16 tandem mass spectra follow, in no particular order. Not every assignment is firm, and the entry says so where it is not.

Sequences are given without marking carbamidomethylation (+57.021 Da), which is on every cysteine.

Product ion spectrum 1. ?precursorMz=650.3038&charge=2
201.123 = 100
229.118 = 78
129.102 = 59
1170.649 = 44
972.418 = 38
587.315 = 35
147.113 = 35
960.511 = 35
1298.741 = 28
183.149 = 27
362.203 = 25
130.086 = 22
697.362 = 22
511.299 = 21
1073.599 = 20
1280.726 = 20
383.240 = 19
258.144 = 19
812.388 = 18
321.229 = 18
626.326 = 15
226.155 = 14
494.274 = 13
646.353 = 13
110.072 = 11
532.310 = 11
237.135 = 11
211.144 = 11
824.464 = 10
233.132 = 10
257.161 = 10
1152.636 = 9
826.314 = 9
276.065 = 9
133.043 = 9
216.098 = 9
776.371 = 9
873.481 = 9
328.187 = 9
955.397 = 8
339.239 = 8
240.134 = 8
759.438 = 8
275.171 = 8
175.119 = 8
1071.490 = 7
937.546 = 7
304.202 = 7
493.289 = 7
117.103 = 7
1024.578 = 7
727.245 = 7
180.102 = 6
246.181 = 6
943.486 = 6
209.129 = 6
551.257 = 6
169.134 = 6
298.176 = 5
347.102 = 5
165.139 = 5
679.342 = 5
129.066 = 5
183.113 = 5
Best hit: DLVCDAN(+0.98)QHVK
Estimated confidence: near certain, 99%
Theoretical neutral mass: 1298.5925 Da; Observed mass: 1298.593 Da; Residues the ladder does not order: D1-L2
Explained peaks: [(110.07, "immonium H"), (129.10, "y1-18"), (130.09, "y1-17"), (133.04, "immonium C(cam)"), (147.11, "y1"), (201.12, "a2"), (229.12, "b2"), (237.14, "int HV"), (246.18, "y2"), (276.07, "int CD"), (328.19, "b3"), (347.10, "int CDA"), (383.24, "y3"), (493.29, "y4-18"), (494.27, "y4-17"), (511.30, "y4"), (626.33, "y5"), (697.36, "y6"), (812.39, "y7"), (955.40, "y8-17"), (972.42, "y8"), (1071.49, "y9")]

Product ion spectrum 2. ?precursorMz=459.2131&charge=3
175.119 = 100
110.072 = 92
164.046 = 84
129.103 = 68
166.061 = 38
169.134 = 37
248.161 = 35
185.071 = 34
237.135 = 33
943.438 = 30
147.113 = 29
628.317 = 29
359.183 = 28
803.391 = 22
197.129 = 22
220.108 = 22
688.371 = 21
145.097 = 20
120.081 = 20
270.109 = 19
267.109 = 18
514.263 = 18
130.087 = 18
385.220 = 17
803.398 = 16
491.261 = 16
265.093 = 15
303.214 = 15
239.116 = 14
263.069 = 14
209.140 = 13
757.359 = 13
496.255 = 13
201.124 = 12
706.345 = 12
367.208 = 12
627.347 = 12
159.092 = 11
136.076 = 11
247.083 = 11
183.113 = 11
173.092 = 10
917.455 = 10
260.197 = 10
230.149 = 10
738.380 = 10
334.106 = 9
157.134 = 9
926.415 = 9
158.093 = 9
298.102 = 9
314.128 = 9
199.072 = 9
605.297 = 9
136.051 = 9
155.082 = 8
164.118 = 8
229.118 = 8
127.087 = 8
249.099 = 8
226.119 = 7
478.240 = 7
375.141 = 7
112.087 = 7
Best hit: M(+15.99)DATANELEHTK
Estimated confidence: very likely, 90%
Theoretical neutral mass: 1374.6085 Da; Observed mass: 1374.617 Da; Residues the ladder does not order: M1-D2, T4-E7
Explained peaks: [(110.07, "immonium H"), (129.10, "y1-18"), (130.09, "y1-17"), (147.11, "y1"), (199.07, "b2-64"), (230.15, "y2-18"), (248.16, "y2"), (263.07, "b2"), (270.11, "b3-64"), (334.11, "b3"), (367.21, "y3-18"), (385.22, "y3"), (496.26, "y4-18"), (514.26, "y4"), (627.35, "y5"), (738.38, "y6-18")]

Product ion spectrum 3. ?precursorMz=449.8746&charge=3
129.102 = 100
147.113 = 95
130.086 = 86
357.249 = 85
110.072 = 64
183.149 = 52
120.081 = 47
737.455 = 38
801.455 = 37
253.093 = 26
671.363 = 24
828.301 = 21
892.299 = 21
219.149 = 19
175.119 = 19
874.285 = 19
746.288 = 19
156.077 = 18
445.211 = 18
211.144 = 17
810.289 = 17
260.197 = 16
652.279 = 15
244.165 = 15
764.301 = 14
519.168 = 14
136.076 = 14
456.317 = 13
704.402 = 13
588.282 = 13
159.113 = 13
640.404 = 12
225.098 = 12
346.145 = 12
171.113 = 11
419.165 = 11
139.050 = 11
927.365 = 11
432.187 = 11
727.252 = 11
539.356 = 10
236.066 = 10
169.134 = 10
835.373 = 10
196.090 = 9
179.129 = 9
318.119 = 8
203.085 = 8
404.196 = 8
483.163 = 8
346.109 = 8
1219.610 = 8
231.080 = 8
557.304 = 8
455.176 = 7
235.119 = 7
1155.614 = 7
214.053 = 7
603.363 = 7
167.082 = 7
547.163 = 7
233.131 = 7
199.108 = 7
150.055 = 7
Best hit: M(+31.99)MDHPTM(+15.99)VPIK
Estimated confidence: toss-up, 55%
Other contenders: MM(+31.99)DHPTM(+15.99)VPIK (long shot, 30%)
The fragments leave the site open.
Observed mass: 1346.602 Da
Explained peaks (best match): [(110.07, "immonium H"), (129.10, "y1-18"), (130.09, "y1-17"), (147.11, "y1"), (179.13, "y3^2"), (260.20, "y2"), (346.15, "int PTM(+15.99)"), (357.25, "y3"), (445.21, "int PTM(+15.99)V"), (456.32, "y4"), (519.17, "a4"), (539.36, "y5-64"), (547.16, "b4"), (640.40, "y6-64"), (704.40, "y6"), (727.25, "b6-18"), (737.46, "y7-64"), (801.46, "y7"), (828.30, "b7-64"), (874.29, "b7-18"), (892.30, "b7"), (927.37, "b8-64")]

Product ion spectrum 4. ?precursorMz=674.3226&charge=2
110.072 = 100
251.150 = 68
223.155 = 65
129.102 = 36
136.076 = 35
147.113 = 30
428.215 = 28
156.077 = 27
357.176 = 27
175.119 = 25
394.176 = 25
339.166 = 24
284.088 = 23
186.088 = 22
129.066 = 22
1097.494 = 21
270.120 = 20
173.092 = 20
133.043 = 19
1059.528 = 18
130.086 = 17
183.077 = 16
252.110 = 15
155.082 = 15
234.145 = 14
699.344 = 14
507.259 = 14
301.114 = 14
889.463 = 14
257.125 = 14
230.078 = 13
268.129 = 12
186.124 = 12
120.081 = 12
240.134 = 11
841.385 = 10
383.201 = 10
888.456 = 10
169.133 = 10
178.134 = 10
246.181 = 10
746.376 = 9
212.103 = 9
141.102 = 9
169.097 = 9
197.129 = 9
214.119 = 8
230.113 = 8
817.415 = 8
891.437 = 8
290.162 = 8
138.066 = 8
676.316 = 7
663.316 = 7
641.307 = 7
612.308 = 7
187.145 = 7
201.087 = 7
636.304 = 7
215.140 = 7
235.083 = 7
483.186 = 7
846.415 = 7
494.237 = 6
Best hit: HLTAW(+31.99)AELCSK
Estimated confidence: very likely, 85%
Theoretical neutral mass: 1346.6289 Da; Observed mass: 1346.631 Da; Residues the ladder does not order: H1-L2, T3-W5
Explained peaks: [(110.07, "immonium H"), (129.10, "y1-18"), (130.09, "y1-17"), (133.04, "immonium C(cam)"), (147.11, "y1"), (223.16, "a2"), (234.15, "y2"), (251.15, "b2"), (394.18, "y3"), (507.26, "y4"), (636.30, "y5"), (641.31, "b5"), (841.39, "b7"), (1097.49, "y9")]

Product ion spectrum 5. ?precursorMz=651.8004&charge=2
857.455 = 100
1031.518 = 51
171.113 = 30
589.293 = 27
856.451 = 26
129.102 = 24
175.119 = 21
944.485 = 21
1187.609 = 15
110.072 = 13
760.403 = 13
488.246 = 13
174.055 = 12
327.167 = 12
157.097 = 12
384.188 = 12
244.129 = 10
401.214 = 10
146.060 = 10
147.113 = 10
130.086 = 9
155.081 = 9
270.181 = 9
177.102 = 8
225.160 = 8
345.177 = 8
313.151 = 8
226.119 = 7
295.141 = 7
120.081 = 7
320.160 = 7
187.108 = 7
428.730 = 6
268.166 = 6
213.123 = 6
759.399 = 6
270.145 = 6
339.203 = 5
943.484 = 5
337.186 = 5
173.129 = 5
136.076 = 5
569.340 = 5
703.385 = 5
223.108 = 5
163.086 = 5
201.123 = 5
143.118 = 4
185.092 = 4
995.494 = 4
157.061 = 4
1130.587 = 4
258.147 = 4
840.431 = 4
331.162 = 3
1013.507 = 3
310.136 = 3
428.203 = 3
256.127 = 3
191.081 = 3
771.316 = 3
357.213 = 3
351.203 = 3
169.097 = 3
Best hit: GFNHM(+15.99)YSIW(+3.99)K
Estimated confidence: long shot, 30%
Observed mass: 1301.586 Da
Explained peaks: [(110.07, "immonium H"), (120.08, "immonium F"), (129.10, "y1-18"), (130.09, "y1-17"), (136.08, "immonium Y"), (147.11, "y1"), (177.10, "a2"), (320.16, "y2-17"), (337.19, "y2")]

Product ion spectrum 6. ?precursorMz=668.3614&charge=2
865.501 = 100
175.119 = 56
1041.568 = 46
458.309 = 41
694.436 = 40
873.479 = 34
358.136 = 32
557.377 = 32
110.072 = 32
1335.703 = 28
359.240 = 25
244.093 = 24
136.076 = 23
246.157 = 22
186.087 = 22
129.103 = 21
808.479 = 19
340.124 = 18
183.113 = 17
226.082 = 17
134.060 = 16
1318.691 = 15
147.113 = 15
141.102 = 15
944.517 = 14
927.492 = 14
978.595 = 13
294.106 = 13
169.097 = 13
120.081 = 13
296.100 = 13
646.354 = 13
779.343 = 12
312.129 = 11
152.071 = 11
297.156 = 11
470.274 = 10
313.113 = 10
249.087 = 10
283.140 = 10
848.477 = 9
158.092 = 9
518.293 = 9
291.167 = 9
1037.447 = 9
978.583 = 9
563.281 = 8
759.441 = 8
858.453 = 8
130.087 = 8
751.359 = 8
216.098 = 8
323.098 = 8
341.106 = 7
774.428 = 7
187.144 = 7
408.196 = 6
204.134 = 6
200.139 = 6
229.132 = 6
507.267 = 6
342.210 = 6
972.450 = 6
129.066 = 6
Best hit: (+27.99)-TNNLGNHVVIAR
Estimated confidence: very likely, 90%
Theoretical neutral mass: 1334.7055 Da; Observed mass: 1334.708 Da; Residues the ladder does not order: T1-N2
Explained peaks: [(110.07, "immonium H"), (158.09, "y1-17"), (175.12, "y1"), (216.10, "a2"), (226.08, "b2-18"), (229.13, "y2-17"), (244.09, "b2"), (246.16, "y2"), (340.12, "b3-18"), (341.11, "b3-17"), (342.21, "y3-17"), (358.14, "b3"), (359.24, "y3"), (458.31, "y4"), (557.38, "y5"), (694.44, "y6"), (779.34, "b7"), (808.48, "y7"), (848.48, "y8-17"), (865.50, "y8"), (978.58, "y9")]

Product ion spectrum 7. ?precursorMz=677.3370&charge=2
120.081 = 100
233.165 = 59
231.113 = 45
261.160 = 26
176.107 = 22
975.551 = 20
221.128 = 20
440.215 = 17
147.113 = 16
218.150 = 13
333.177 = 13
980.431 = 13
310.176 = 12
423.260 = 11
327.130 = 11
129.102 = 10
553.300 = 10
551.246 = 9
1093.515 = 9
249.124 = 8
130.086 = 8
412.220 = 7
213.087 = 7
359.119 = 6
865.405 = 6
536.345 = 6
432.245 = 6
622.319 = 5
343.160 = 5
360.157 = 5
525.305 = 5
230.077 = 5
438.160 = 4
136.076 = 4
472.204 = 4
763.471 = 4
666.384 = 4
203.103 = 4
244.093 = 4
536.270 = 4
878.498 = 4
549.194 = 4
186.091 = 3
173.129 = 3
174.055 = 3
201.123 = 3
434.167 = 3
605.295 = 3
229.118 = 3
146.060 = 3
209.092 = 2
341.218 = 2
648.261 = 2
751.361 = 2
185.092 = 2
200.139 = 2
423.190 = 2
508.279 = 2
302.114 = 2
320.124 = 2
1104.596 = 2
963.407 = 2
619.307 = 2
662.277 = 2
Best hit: LFIDNEW(+3.99)VDAK
Estimated confidence: very likely, 90%
Theoretical neutral mass: 1352.6612 Da; Observed mass: 1352.659 Da; Residues the ladder does not order: L1-F2
Explained peaks: [(120.08, "immonium F"), (129.10, "y1-18"), (130.09, "y1-17"), (147.11, "y1"), (200.14, "y2-18"), (201.12, "y2-17"), (218.15, "y2"), (229.12, "int ID"), (230.08, "int DN"), (233.17, "a2"), (244.09, "int NE"), (261.16, "b2"), (302.11, "int EW(+3.99)-18"), (320.12, "int EW(+3.99)"), (333.18, "y3"), (343.16, "int IDN"), (359.12, "int DNE"), (432.25, "y4"), (434.17, "int NEW(+3.99)"), (472.20, "int IDNE"), (549.19, "int DNEW(+3.99)"), (605.30, "y5-17"), (622.32, "y5"), (751.36, "y6"), (865.41, "y7"), (963.41, "y8-17"), (980.43, "y8"), (1093.52, "y9")]

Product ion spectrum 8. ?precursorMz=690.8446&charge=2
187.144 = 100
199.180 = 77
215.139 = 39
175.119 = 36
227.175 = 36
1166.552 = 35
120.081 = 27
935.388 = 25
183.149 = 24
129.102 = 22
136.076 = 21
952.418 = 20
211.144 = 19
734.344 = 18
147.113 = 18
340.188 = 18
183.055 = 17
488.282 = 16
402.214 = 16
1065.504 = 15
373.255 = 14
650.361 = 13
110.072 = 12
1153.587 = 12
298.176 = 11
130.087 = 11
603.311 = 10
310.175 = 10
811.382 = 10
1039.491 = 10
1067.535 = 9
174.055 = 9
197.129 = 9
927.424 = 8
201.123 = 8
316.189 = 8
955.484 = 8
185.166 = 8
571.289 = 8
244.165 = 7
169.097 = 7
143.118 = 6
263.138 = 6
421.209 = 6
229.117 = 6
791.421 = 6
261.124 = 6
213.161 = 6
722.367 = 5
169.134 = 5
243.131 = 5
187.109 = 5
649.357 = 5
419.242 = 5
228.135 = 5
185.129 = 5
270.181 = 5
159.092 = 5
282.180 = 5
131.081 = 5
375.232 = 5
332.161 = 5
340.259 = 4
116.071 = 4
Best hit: TLTLW(+31.99)MDDVVR
Estimated confidence: very likely, 90%
Theoretical neutral mass: 1379.6755 Da; Observed mass: 1379.675 Da; Residues the ladder does not order: T1-L2
Explained peaks: [(159.09, "immonium W"), (175.12, "y1"), (187.14, "a2"), (197.13, "b2-18"), (215.14, "b2"), (298.18, "b3-18"), (316.19, "b3"), (373.26, "y3"), (488.28, "y4"), (603.31, "y5"), (734.34, "y6"), (935.39, "y7-17"), (952.42, "y7"), (1065.50, "y8"), (1166.55, "y9")]

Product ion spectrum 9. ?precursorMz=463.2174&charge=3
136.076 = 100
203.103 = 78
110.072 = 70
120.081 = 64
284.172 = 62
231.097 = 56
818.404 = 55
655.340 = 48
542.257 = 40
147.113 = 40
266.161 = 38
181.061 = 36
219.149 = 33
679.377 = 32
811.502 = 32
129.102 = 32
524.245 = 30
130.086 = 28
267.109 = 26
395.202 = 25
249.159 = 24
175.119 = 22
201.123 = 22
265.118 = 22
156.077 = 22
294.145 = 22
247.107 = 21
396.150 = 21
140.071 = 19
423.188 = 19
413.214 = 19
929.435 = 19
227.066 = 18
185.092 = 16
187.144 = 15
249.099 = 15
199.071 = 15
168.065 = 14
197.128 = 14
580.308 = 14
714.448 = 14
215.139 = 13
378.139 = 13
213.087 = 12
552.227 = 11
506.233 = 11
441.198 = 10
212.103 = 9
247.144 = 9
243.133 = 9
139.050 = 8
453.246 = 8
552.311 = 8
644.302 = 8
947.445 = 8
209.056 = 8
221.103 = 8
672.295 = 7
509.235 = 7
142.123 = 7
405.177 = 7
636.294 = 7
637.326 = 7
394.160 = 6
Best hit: ED(-18.01)LTEYLEEHK
Estimated confidence: likely, 65%
Other contenders: E(-18.01)DLTEYLEEHK (long shot, 20%)
The fragments leave the site open.
Observed mass: 1386.630 Da
Explained peaks (best match): [(110.07, "immonium H"), (129.10, "y1-18"), (130.09, "y1-17"), (136.08, "immonium Y"), (147.11, "y1"), (187.14, "int LT-28"), (197.13, "int LT-18"), (199.07, "a2"), (203.10, "int TE-28"), (209.06, "b2-18"), (213.09, "int TE-18"), (215.14, "int LT"), (227.07, "b2"), (231.10, "int TE"), (243.13, "int LE"), (249.10, "int EH-18"), (266.16, "y2-18"), (267.11, "int EH"), (284.17, "y2"), (378.14, "int EEH-18"), (394.16, "int TEY"), (395.20, "y3-18"), (396.15, "int EEH"), (413.21, "y3"), (423.19, "b4-18"), (441.20, "b4"), (509.24, "int LEEH"), (524.25, "y4-18"), (542.26, "y4"), (552.23, "b5-18"), (637.33, "y5-18"), (655.34, "y5"), (818.40, "y6"), (929.44, "y7-18"), (947.45, "y7")]

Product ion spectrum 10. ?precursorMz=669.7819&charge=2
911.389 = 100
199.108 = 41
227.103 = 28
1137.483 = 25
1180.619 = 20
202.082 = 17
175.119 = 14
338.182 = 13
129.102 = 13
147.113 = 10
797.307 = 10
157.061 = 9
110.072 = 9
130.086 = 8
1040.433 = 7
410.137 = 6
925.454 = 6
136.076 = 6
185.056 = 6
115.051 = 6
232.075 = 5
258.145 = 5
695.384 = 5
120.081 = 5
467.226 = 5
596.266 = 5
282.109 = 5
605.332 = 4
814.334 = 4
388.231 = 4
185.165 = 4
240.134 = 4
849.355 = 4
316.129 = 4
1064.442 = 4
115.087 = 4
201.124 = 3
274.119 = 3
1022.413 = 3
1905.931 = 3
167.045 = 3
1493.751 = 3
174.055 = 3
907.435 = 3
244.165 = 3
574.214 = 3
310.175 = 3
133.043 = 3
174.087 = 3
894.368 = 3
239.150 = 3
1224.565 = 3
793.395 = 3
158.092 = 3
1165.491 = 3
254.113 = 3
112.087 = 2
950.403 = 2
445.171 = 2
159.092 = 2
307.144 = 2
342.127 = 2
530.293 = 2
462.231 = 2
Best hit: SNPEPW(+31.99)EEYR
Estimated confidence: very likely, 90%
Theoretical neutral mass: 1337.5524 Da; Observed mass: 1337.549 Da; Residues the ladder does not order: S1-N2
Explained peaks: [(112.09, "immonium R-17"), (136.08, "immonium Y"), (158.09, "y1-17"), (159.09, "immonium W"), (174.09, "a2"), (175.12, "y1"), (185.06, "b2-17"), (199.11, "int PE-28"), (202.08, "b2"), (227.10, "int PE"), (282.11, "b3-17"), (316.13, "int PW(+31.99)"), (338.18, "y2"), (445.17, "int EPW(+31.99)"), (467.23, "y3"), (574.21, "int EPW(+31.99)E"), (596.27, "y4"), (797.31, "y5-17"), (814.33, "y5"), (894.37, "y6-17"), (911.39, "y6"), (1022.41, "y7-18"), (1040.43, "y7"), (1137.48, "y8")]

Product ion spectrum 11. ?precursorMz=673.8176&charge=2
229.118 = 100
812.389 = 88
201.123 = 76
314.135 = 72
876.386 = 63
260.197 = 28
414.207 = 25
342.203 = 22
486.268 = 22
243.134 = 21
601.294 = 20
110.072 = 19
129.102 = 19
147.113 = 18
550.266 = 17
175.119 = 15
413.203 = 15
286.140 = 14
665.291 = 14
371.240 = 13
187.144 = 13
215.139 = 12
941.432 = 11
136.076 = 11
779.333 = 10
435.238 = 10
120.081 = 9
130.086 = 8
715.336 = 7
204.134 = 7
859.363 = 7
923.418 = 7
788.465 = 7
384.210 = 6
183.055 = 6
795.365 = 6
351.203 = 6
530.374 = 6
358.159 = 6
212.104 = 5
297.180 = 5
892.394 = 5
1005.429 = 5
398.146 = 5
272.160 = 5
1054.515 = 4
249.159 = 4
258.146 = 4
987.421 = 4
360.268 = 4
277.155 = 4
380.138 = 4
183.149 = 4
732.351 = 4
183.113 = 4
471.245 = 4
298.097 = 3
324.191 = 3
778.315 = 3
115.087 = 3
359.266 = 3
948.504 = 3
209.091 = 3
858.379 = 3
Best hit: DLLEPNN(+0.98)DIM(+15.99)R
Estimated confidence: near certain, 98%
Theoretical neutral mass: 1345.6184 Da; Observed mass: 1345.621 Da; Residues the ladder does not order: D1-L2, I9-M10
Explained peaks: [(175.12, "y1"), (201.12, "a2"), (229.12, "b2"), (324.19, "b3-18"), (342.20, "b3"), (371.24, "y3-64"), (435.24, "y3"), (471.25, "b4"), (486.27, "y4-64"), (550.27, "y4"), (601.29, "y5-64"), (665.29, "y5"), (715.34, "y6-64"), (779.33, "y6"), (812.39, "y7-64"), (858.38, "y7-18"), (859.36, "y7-17"), (876.39, "y7"), (941.43, "y8-64"), (987.42, "y8-18"), (1005.43, "y8"), (1054.52, "y9-64")]

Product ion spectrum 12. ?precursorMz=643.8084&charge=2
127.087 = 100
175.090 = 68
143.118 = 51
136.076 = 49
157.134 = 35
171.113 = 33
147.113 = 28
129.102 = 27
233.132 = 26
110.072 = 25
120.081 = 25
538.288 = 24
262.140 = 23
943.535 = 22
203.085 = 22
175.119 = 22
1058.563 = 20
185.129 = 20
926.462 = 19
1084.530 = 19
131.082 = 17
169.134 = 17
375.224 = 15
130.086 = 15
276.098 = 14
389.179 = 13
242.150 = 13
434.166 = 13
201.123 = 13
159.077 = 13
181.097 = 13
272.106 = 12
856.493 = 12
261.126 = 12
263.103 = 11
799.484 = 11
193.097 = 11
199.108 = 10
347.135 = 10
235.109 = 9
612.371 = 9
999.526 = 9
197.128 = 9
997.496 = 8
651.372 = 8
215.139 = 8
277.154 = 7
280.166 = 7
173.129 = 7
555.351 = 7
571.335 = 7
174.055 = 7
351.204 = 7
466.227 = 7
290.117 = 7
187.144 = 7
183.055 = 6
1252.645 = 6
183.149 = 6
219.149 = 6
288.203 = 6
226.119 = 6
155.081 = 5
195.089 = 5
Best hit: AMSAGW(+31.99)IYLDK
Estimated confidence: very likely, 90%
Theoretical neutral mass: 1285.6013 Da; Observed mass: 1285.602 Da; Residues the ladder does not order: A1-M2, G5-W6
Explained peaks: [(129.10, "y1-18"), (130.09, "y1-17"), (136.08, "immonium Y"), (147.11, "y1"), (175.09, "a2"), (203.09, "b2"), (262.14, "y2"), (272.11, "b3-18"), (290.12, "b3"), (347.14, "int AGW(+31.99)"), (375.22, "y3"), (389.18, "int GW(+31.99)I"), (434.17, "int SAGW(+31.99)"), (538.29, "y4"), (651.37, "y5"), (926.46, "y7"), (997.50, "y8"), (1084.53, "y9")]

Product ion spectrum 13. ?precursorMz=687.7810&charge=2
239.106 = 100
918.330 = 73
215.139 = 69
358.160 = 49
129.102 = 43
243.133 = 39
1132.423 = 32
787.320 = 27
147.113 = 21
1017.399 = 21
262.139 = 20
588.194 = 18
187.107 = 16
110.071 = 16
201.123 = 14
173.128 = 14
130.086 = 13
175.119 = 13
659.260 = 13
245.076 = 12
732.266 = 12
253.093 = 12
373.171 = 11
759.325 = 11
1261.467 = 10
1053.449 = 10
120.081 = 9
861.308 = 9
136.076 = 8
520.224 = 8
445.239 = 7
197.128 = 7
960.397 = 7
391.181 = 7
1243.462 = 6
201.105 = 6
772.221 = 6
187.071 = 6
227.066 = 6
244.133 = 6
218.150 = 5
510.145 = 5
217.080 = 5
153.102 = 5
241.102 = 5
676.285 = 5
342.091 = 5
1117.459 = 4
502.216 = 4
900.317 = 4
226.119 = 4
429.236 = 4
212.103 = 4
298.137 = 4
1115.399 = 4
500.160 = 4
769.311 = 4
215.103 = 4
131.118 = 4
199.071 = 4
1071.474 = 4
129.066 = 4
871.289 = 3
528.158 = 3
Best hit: no confident match
Observed mass: 1373.547 Da

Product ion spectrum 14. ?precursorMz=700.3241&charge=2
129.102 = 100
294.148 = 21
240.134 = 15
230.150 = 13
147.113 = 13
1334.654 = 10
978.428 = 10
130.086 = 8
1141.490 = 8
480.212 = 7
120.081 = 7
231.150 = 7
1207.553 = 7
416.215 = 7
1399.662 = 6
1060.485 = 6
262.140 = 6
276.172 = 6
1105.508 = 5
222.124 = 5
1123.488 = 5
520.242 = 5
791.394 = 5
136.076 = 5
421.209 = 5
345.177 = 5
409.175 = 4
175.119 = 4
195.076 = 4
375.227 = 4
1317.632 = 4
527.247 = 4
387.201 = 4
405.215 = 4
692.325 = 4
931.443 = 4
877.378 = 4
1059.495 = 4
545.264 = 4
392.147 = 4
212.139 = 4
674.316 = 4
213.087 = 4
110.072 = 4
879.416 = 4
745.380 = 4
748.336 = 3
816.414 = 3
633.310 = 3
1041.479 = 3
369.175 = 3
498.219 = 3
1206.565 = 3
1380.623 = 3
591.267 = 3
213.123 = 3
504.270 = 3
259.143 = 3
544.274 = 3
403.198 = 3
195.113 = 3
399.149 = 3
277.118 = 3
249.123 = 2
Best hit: KFEDATVQADM(+15.99)K at M+1
Estimated confidence: likely, 70%
Other contenders: KFEDATVQ(+0.98)ADM(+15.99)K (long shot, 20%)
Deamidation and a 13C precursor both add about 1 Da.
Observed mass: 1398.634 Da (M+1 peak)
Explained peaks (best match): [(120.08, "immonium F"), (129.10, "y1-18"), (130.09, "y1-17"), (147.11, "y1"), (230.15, "y2-64"), (259.14, "b2-17"), (276.17, "b2"), (277.12, "y2-17"), (294.15, "y2"), (345.18, "y3-64"), (387.20, "b3-18"), (392.15, "y3-17"), (405.22, "b3"), (409.18, "y3"), (416.22, "y4-64"), (480.21, "y4"), (520.24, "b4"), (544.27, "y5-64"), (591.27, "b5"), (674.32, "b6-18"), (692.33, "b6"), (791.39, "b7"), (879.42, "y8"), (1059.50, "y10-64"), (1105.51, "b10"), (1123.49, "y10"), (1206.57, "y11-64")]

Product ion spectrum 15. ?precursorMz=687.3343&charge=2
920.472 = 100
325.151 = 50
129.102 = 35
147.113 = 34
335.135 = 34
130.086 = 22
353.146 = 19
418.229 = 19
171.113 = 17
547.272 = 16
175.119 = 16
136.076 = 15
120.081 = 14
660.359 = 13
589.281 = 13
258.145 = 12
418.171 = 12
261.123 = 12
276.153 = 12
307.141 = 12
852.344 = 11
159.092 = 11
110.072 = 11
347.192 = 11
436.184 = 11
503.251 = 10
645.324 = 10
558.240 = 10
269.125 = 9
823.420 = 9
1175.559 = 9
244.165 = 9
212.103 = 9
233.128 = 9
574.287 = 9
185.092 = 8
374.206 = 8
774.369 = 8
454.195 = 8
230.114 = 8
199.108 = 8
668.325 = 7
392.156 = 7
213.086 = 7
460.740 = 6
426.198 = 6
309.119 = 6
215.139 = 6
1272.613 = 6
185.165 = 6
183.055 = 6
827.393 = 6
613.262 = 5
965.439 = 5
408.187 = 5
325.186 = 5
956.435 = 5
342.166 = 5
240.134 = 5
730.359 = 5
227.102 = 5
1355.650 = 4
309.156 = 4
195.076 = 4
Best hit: TPD(-18.01)GTPYIEAAEK
Estimated confidence: toss-up, 45%
Other contenders: TPD(-18.01)GTPYLEAAEK (toss-up, 45%)
Mass alone cannot separate the I and L versions.
Observed mass: 1372.654 Da
Explained peaks (best match): [(129.10, "y1-18"), (130.09, "y1-17"), (136.08, "immonium Y"), (147.11, "y1"), (171.11, "a2"), (195.08, "int PD(-18.01)"), (199.11, "b2"), (233.13, "int PY-28"), (258.15, "y2-18"), (261.12, "int PY"), (276.15, "y2"), (325.15, "a4"), (335.14, "b4-18"), (347.19, "y3"), (353.15, "b4"), (374.21, "int PYI"), (418.23, "y4"), (426.20, "a5"), (436.18, "b5-18"), (454.20, "b5"), (460.74, "y8^2"), (503.25, "int PYIE"), (547.27, "y5"), (574.29, "int PYIEA"), (613.26, "int PD(-18.01)GTPY"), (645.32, "int PYIEAA"), (660.36, "y6"), (823.42, "y7"), (827.39, "b8"), (920.47, "y8"), (956.44, "b9"), (1175.56, "y11"), (1272.61, "y12")]

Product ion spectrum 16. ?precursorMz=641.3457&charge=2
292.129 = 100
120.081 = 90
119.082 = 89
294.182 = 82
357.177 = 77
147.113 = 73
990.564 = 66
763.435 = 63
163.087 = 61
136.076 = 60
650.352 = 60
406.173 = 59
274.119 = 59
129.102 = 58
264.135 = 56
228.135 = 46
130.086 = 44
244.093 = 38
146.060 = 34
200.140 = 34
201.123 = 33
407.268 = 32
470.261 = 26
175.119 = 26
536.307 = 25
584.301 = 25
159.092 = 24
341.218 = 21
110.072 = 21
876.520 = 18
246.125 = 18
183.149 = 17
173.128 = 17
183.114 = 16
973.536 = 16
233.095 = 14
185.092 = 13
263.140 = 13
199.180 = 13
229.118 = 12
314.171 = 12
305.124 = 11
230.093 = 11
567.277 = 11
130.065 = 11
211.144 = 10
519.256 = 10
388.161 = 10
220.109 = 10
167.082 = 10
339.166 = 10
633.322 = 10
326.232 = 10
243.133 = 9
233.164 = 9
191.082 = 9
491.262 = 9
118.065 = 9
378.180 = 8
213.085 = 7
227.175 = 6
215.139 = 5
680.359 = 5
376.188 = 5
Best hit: TW(+3.99)NLINELFK
Estimated confidence: very likely, 90%
Theoretical neutral mass: 1280.6765 Da; Observed mass: 1280.677 Da; Residues the ladder does not order: T1-W2
Explained peaks: [(120.08, "immonium F"), (129.10, "y1-18"), (130.09, "y1-17"), (147.11, "y1"), (159.09, "immonium W"), (199.18, "int LI-28"), (200.14, "int NL-28"), (215.14, "int EL-28"), (227.18, "int LI"), (228.14, "int NL"), (243.13, "int EL"), (244.09, "int NE"), (264.14, "a2"), (274.12, "b2-18"), (292.13, "b2"), (294.18, "y2"), (305.12, "int W(+3.99)N"), (339.17, "int INE-18"), (341.22, "int NLI"), (357.18, "int INE"), (378.18, "a3"), (388.16, "b3-18"), (406.17, "b3"), (407.27, "y3"), (470.26, "int LINE"), (491.26, "a4"), (519.26, "b4"), (536.31, "y4"), (633.32, "y5-17"), (650.35, "y5"), (763.44, "y6"), (876.52, "y7"), (973.54, "y8-17"), (990.56, "y8")]

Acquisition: The study's record names Spodoptera frugiperda and Trichoplusia ni. The digest was prepared with trypsin. Fragment peaks have been charge-reduced to 1+ wherever their charge could be determined.